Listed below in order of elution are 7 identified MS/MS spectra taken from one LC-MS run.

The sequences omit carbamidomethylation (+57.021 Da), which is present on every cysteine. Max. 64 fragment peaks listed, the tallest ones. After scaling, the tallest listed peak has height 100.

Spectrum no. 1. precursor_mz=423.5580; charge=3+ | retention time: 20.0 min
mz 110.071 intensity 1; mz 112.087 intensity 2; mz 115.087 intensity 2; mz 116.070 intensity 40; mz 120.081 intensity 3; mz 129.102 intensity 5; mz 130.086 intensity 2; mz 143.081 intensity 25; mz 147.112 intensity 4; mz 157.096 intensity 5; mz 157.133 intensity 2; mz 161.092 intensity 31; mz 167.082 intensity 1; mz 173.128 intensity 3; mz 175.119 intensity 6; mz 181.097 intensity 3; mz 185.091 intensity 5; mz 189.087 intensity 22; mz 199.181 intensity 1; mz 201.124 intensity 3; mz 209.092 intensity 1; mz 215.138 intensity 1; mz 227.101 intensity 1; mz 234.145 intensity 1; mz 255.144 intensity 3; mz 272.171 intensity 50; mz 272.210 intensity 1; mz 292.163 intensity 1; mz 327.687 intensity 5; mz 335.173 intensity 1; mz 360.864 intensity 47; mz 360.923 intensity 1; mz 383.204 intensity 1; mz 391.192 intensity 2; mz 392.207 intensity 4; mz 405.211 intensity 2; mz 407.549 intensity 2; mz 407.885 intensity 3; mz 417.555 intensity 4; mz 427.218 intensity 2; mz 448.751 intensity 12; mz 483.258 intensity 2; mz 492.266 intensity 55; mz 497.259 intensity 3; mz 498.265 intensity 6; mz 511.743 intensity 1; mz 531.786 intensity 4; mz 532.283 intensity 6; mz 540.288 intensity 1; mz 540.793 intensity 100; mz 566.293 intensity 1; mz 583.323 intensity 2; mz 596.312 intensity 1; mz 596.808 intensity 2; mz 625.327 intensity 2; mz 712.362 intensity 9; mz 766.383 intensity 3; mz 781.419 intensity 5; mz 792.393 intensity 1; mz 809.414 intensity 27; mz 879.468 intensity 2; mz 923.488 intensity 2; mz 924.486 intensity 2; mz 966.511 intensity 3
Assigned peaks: [(112.087, "Imm-R-NH3"), (157.096, "internal PS-CO"), (161.092, "a2"), (167.082, "internal PS-H2O"), (173.128, "internal SL-CO"), (175.119, "y1"), (185.091, "internal PS"), (189.087, "b2"), (201.124, "internal SL"), (209.092, "internal PE-H2O"), (227.101, "internal PE"), (255.144, "y2-NH3"), (272.171, "y2"), (327.687, "y5²⁺"), (360.864, "y9³⁺"), (383.204, "y3-H2O"), (392.207, "y6²⁺"), (417.555, "precursor-H2O³⁺"), (427.218, "internal PSLE"), (448.751, "y7²⁺"), (483.258, "y8-H2O²⁺"), (492.266, "y8²⁺"), (498.265, "y4"), (531.786, "y9-H2O²⁺"), (532.283, "y9-NH3²⁺"), (540.793, "y9²⁺"), (583.323, "internal PSLER"), (766.383, "y6-NH3"), (879.468, "y7-NH3")]
Leading candidate: STPSLERPEPR [99%]
Calculated monoisotopic mass: 1267.6521 Da
Cleavages seen: 8 of 10
Precursor neutral mass: 1267.652 Da

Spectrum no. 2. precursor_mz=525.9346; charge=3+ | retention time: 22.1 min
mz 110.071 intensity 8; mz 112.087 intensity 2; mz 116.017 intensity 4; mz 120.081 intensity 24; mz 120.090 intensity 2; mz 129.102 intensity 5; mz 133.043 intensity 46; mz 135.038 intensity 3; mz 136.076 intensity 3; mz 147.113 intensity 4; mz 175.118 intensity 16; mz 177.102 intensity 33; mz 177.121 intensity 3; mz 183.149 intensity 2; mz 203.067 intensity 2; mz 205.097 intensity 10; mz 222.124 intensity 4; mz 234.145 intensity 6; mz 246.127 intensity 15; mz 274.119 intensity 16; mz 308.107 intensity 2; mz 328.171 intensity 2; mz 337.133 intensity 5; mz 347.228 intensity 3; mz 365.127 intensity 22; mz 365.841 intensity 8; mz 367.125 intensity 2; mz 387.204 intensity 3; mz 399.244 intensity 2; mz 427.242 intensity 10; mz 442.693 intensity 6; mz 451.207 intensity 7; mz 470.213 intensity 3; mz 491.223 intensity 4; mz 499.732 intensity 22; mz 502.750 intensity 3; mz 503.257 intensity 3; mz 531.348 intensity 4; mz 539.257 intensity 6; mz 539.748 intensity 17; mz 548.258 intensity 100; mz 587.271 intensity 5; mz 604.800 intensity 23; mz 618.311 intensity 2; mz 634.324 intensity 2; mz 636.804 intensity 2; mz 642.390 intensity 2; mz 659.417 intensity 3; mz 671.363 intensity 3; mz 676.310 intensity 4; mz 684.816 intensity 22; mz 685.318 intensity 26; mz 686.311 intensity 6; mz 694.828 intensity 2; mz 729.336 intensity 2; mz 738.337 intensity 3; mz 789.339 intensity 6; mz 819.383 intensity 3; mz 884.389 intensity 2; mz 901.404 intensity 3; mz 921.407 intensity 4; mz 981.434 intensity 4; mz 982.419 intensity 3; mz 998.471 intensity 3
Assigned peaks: [(112.087, "Imm-R-NH3"), (129.102, "y1-H2O"), (133.043, "Imm-C(cam)"), (147.113, "y1"), (234.145, "y2"), (328.171, "b3"), (347.228, "y3"), (399.244, "a4"), (427.242, "b4"), (531.348, "y5"), (587.271, "b5"), (642.390, "y6-NH3"), (659.417, "y6"), (789.339, "b7")]
Leading candidate: RNGVCSDQQALLSK [90%]
Calculated monoisotopic mass: 1574.7835 Da
Cleavages seen: 9 of 13
Precursor neutral mass: 1574.782 Da

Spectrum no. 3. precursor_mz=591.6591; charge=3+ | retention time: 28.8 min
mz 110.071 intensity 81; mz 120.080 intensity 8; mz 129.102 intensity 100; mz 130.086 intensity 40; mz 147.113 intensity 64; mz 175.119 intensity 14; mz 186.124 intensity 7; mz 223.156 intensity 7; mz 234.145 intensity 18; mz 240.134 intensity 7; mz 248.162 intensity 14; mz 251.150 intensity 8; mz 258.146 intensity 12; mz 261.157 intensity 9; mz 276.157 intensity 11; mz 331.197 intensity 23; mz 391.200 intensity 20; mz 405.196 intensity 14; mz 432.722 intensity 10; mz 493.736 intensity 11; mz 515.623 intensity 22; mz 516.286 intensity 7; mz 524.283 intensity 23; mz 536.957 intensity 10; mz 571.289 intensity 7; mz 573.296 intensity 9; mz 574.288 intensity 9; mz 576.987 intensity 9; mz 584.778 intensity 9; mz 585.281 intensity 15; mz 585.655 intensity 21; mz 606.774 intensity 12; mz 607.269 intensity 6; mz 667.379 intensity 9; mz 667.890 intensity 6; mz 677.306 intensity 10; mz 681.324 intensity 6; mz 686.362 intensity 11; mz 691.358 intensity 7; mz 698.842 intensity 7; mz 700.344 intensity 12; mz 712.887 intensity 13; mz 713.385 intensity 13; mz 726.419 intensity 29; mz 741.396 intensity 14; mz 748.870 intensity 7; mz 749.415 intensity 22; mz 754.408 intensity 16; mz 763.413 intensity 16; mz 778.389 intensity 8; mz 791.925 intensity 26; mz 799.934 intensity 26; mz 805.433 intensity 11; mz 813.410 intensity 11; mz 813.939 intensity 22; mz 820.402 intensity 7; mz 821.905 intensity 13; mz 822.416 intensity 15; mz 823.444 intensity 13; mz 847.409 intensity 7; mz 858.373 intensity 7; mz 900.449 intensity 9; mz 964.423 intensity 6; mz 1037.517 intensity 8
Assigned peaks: [(129.102, "y1-H2O"), (130.086, "y1-NH3"), (147.113, "y1"), (248.162, "y2"), (331.197, "y3-H2O"), (515.623, "y13³⁺"), (524.283, "y9²⁺"), (585.655, "precursor-H2O³⁺"), (681.324, "y6"), (686.362, "y12-NH3²⁺"), (712.887, "b12²⁺"), (713.385, "b12²⁺ isotope"), (726.419, "b6"), (754.408, "b13-H2O²⁺"), (763.413, "b13²⁺"), (805.433, "b14-NH3²⁺"), (813.939, "b14²⁺"), (820.402, "y7-NH3")]
Leading candidate: LDRLVEPLRATCTTK [90%]
Calculated monoisotopic mass: 1771.9615 Da
Cleavages seen: 6 of 14
Precursor neutral mass: 1771.955 Da

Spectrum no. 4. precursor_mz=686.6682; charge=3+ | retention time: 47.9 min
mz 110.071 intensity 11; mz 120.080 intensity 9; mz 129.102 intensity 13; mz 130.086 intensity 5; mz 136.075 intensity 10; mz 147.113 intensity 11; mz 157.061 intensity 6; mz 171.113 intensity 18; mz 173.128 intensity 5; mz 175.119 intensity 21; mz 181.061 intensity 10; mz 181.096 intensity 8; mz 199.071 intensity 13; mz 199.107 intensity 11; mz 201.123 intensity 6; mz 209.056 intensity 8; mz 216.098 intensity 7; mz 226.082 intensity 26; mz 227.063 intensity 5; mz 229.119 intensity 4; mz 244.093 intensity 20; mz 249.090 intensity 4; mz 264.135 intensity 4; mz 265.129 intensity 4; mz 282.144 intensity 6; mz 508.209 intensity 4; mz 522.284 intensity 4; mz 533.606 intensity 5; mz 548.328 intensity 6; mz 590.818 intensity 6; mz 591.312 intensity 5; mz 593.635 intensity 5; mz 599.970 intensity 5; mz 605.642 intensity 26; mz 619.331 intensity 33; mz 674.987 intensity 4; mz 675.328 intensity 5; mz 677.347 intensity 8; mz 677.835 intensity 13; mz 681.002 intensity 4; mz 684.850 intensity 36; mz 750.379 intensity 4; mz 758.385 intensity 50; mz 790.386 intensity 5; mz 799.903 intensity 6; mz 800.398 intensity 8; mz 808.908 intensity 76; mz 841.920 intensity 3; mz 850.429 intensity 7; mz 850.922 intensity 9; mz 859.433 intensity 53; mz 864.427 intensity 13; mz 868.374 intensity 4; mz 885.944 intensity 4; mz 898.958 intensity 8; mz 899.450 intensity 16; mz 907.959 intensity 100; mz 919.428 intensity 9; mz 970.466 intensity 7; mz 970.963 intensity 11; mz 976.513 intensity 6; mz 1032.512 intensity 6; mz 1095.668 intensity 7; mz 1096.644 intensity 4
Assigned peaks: [(110.071, "Imm-H"), (120.080, "Imm-F"), (136.075, "Imm-Y"), (171.113, "internal VA"), (175.119, "y1"), (181.096, "internal PT-H2O"), (199.107, "internal PT"), (201.123, "internal EV-CO"), (216.098, "a2"), (226.082, "b2-H2O"), (229.119, "internal EV"), (244.093, "b2"), (590.818, "y9²⁺"), (605.642, "y15³⁺"), (619.331, "y10²⁺"), (684.850, "y11²⁺"), (758.385, "y12²⁺"), (799.903, "y13-H2O²⁺"), (800.398, "y13-NH3²⁺"), (808.908, "y13²⁺"), (850.429, "y14-H2O²⁺"), (850.922, "y14-NH3²⁺"), (859.433, "y14²⁺"), (898.958, "y15-H2O²⁺"), (899.450, "y15-NH3²⁺"), (907.959, "y15²⁺")]
Leading candidate: ENPTTFMGHYLHEVARR [99%]
Calculated monoisotopic mass: 2056.9901 Da
Cleavages seen: 8 of 16
Precursor neutral mass: 2056.983 Da

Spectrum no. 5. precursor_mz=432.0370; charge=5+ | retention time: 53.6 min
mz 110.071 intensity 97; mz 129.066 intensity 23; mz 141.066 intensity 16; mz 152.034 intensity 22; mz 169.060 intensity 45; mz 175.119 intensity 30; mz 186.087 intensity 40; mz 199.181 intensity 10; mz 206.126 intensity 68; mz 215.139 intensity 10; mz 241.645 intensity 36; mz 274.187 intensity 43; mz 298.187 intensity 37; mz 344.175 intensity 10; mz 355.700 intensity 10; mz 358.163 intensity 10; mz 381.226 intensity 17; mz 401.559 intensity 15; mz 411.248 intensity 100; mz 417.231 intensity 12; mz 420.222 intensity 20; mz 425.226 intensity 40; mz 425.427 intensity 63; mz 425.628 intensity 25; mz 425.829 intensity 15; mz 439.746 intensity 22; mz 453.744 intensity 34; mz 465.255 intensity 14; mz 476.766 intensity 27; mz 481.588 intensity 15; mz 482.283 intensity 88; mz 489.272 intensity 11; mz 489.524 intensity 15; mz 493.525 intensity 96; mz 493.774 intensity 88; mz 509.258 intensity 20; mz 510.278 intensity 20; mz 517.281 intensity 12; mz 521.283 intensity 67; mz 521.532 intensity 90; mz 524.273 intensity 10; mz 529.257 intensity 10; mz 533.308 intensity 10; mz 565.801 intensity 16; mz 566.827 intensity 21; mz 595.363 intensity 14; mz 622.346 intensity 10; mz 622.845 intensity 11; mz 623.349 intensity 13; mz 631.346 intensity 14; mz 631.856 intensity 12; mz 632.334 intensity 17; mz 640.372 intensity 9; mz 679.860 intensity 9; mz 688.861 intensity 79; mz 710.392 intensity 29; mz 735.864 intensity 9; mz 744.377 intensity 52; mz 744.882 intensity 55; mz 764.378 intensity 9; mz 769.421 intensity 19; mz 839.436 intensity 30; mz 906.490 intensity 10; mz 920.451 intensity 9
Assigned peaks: [(110.071, "Imm-H"), (169.060, "b2-NH3"), (175.119, "y1"), (186.087, "b2"), (206.126, "y3²⁺"), (241.645, "y4²⁺"), (274.187, "y2"), (298.187, "y5²⁺"), (355.700, "y6²⁺"), (358.163, "internal LED"), (401.559, "y10³⁺"), (411.248, "y3"), (420.222, "y7²⁺"), (465.255, "y4-NH3"), (476.766, "y8²⁺"), (482.283, "y4"), (533.308, "y9²⁺"), (595.363, "y5"), (710.392, "y6"), (839.436, "y7")]
Leading candidate: GQLRLEQEHLLEDIAHVR [99%]
Calculated monoisotopic mass: 2155.1498 Da
Cleavages seen: 11 of 17
Precursor neutral mass: 2155.149 Da

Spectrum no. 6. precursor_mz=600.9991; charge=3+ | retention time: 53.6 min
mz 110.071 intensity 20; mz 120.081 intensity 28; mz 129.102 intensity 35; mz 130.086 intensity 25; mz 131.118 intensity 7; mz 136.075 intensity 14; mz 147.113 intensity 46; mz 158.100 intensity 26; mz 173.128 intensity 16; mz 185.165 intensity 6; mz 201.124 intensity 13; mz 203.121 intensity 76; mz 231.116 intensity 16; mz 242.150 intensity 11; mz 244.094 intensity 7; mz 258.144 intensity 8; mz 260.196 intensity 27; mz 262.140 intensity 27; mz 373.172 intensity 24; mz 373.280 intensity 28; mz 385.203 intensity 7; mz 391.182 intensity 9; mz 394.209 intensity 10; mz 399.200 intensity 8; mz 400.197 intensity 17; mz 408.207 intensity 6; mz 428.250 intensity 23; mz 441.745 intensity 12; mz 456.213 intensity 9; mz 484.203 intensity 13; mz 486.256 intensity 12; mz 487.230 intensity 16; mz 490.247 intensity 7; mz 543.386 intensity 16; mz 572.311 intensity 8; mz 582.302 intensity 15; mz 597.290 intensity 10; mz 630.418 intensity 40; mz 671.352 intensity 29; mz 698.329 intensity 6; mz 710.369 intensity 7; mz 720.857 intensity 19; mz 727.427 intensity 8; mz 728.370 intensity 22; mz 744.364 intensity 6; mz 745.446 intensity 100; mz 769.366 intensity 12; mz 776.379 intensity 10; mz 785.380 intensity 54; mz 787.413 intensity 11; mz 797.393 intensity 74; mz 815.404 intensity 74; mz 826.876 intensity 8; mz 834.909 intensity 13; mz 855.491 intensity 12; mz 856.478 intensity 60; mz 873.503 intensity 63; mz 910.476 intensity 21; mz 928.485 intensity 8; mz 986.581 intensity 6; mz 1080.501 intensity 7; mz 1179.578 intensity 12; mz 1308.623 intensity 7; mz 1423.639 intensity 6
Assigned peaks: [(110.071, "Imm-H"), (129.102, "y1-H2O"), (130.086, "y1-NH3"), (136.075, "Imm-Y"), (147.113, "y1"), (173.128, "internal SL-CO"), (201.124, "internal SL"), (242.150, "internal LQ"), (244.094, "internal QD"), (258.144, "internal GSL"), (260.196, "y2"), (373.172, "internal DSGI"), (373.280, "y3"), (399.200, "b8-H2O²⁺"), (400.197, "b3"), (408.207, "b8²⁺"), (428.250, "y8-H2O²⁺"), (487.230, "b4"), (543.386, "y5"), (582.302, "b5-H2O"), (630.418, "y6"), (671.352, "b6"), (727.427, "y7-H2O"), (728.370, "b7"), (745.446, "y7"), (787.413, "a8"), (797.393, "b8-H2O"), (815.404, "b8"), (855.491, "y8-H2O"), (856.478, "y8-NH3"), (873.503, "y8"), (910.476, "b9-H2O"), (928.485, "b9"), (986.581, "y9")]
Leading candidate: VYHSLAGSLQDSGILLK [99%]
Calculated monoisotopic mass: 1799.9781 Da
Cleavages seen: 12 of 16
Precursor neutral mass: 1799.975 Da

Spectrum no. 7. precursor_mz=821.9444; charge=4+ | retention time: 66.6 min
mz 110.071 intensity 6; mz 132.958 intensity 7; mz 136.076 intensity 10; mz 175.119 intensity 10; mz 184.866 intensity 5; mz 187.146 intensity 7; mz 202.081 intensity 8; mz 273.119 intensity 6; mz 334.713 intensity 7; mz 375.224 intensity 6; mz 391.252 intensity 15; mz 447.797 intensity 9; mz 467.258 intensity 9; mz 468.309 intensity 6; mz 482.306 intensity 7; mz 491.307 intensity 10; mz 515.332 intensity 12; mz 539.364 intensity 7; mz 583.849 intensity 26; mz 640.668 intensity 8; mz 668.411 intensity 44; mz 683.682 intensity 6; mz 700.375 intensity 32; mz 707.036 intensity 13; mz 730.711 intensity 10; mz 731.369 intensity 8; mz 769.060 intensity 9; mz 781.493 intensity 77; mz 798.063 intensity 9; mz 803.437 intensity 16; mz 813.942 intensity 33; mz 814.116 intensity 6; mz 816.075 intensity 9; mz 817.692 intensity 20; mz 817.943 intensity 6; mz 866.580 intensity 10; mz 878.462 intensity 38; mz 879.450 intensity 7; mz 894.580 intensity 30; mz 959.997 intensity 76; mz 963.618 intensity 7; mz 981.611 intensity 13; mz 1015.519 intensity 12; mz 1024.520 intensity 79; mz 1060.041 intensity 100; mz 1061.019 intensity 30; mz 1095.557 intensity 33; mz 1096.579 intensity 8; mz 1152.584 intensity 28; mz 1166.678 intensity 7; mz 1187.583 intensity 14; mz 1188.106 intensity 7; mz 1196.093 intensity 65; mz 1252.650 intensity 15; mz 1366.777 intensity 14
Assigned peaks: [(110.071, "Imm-H"), (136.076, "Imm-Y"), (175.119, "y1"), (202.081, "internal SN"), (273.119, "internal SNA"), (334.713, "b6²⁺"), (391.252, "b7²⁺"), (447.797, "b8²⁺"), (467.258, "y11³⁺"), (482.306, "b9-H2O²⁺"), (491.307, "b9²⁺"), (515.332, "y4"), (539.364, "b5"), (583.849, "b11²⁺"), (668.411, "b6"), (700.375, "y11²⁺"), (707.036, "y17³⁺"), (730.711, "y18³⁺"), (781.493, "b7"), (813.942, "y13²⁺"), (817.692, "precursor-NH3⁴⁺"), (817.943, "precursor-NH3⁴⁺ isotope"), (866.580, "a8"), (878.462, "y14²⁺"), (894.580, "b8"), (959.997, "y15²⁺"), (963.618, "b9-H2O"), (981.611, "b9"), (1015.519, "y8-H2O"), (1024.520, "y16²⁺"), (1060.041, "y17²⁺"), (1095.557, "y18²⁺"), (1152.584, "y19²⁺"), (1166.678, "b11"), (1187.583, "y20-NH3²⁺"), (1196.093, "y20²⁺"), (1252.650, "y21²⁺"), (1366.777, "b13")]
Leading candidate: VRGLIEIISNAAEYENIPIRHHEDNLLR [99%]
Calculated monoisotopic mass: 3283.7426 Da
Cleavages seen: 14 of 27
Precursor neutral mass: 3283.748 Da

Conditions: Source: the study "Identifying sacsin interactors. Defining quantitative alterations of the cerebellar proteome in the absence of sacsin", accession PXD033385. Organisms in this study: Homo sapiens and Mus musculus. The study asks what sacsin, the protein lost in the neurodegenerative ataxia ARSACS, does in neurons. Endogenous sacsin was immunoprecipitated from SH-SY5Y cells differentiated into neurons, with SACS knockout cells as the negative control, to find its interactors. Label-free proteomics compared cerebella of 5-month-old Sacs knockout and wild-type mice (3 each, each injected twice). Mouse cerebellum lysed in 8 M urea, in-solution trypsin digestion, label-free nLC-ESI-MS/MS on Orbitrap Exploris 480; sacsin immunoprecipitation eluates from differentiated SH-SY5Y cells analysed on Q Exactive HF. Recorded for this sample: strain: C57BL/6; material: cerebellum; genotype: wild type; extract: whole tissue lysate (8 M urea); method: Orbitrap Exploris 480. Enzyme used for proteolysis: trypsin. MS/MS fragmentation: HCD.